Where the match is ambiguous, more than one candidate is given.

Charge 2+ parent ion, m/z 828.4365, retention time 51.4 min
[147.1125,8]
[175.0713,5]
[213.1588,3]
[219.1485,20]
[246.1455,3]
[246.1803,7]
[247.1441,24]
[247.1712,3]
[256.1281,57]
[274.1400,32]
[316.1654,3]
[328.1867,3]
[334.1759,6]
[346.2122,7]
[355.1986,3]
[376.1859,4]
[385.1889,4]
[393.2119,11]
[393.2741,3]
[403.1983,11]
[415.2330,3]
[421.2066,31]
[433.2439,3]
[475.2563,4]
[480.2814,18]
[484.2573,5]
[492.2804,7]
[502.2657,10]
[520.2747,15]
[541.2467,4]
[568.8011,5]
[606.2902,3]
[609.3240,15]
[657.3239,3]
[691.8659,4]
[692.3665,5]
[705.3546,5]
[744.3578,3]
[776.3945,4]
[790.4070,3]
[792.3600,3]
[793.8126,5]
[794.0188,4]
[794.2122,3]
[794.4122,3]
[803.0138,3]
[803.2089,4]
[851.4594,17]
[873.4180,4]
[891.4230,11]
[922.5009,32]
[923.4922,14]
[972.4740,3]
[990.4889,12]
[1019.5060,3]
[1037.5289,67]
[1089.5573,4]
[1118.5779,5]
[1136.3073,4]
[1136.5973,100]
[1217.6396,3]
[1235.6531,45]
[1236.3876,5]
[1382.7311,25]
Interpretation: SSVFVVDAK[GG]ESFVK (confidence 99%)
Modifications: a diglycine remnant of ubiquitin on K9
Formula: C75H118N18O24
Mass error: +1.1 ppm
Cleavages seen: 11 of 13
From protein: Myosin-1 (Myh1, Q5SX40)
Order not fixed by the main ion series: S11-F12
Annotation:
[147.1125,8] y1
[175.0713,5] b2
[213.1588,3] n/a
[219.1485,20] internal VF-CO
[246.1455,3] a3
[246.1803,7] y2
[247.1441,24] internal VF
[247.1712,3] n/a
[256.1281,57] b3-H2O
[274.1400,32] b3
[316.1654,3] internal SVF-H2O
[328.1867,3] n/a
[334.1759,6] internal SVF
[346.2122,7] internal VFV
[355.1986,3] n/a
[376.1859,4] n/a
[385.1889,4] n/a
[393.2119,11] a4
[393.2741,3] n/a
[403.1983,11] b4-H2O
[415.2330,3] n/a
[421.2066,31] b4
[433.2439,3] internal SVFV
[475.2563,4] n/a
[480.2814,18] y4
[484.2573,5] n/a
[492.2804,7] a5
[502.2657,10] b5-H2O
[520.2747,15] b5
[541.2467,4] n/a
[568.8011,5] y9^2
[606.2902,3] internal K[GG]ESF
[609.3240,15] y5
[657.3239,3] n/a
[691.8659,4] y11^2
[692.3665,5] y11^2+i
[705.3546,5] n/a
[744.3578,3] n/a
[776.3945,4] y13-NH3^2
[790.4070,3] n/a
[792.3600,3] n/a
[793.8126,5] n/a
[794.0188,4] n/a
[794.2122,3] n/a
[794.4122,3] n/a
[803.0138,3] n/a
[803.2089,4] n/a
[851.4594,17] y6
[873.4180,4] n/a
[891.4230,11] n/a
[922.5009,32] y7
[923.4922,14] n/a
[972.4740,3] n/a
[990.4889,12] n/a
[1019.5060,3] y8-H2O
[1037.5289,67] y8
[1089.5573,4] n/a
[1118.5779,5] y9-H2O
[1136.3073,4] n/a
[1136.5973,100] y9
[1217.6396,3] y10-H2O
[1235.6531,45] y10
[1236.3876,5] n/a
[1382.7311,25] y11

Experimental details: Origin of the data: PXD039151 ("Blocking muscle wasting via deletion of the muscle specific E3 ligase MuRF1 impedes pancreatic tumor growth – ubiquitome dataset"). Sample from Mus musculus. Sample details: material: tibialis anterior muscle (pooled); extract: diGly (K-ε-GG) ubiquitin remnant peptide enrichment. Protease: trypsin. Recorded with HCD fragmentation (instrument: Orbitrap Fusion Lumos).